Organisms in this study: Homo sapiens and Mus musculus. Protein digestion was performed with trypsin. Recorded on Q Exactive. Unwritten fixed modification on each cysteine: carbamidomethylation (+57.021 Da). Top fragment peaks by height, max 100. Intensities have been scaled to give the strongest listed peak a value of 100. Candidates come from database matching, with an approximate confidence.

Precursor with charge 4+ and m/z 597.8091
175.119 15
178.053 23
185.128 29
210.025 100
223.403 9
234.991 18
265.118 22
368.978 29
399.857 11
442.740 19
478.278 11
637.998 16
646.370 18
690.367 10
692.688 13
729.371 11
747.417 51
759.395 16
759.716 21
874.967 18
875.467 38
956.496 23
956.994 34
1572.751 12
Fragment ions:
175.119	y_1 +R
747.417	y_7
442.740	y_8²⁺ +H
874.967	y_15²⁺
956.496	y_16²⁺ +Y
637.998	y_16³⁺
185.128	b_2 +LA
956.994	y_16²⁺ M+1
Match: LAEYYGLYRDLFHGATFVPR, probability 90%
PTMs: none
Monoisotopic mass: 2387.2063 Da
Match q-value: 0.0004
Source protein: Large ribosomal subunit protein mL38 (MRPL38, Q96DV4)
Order taken from the database: L1-A2, E3-Y4, G6-F12, G14-P19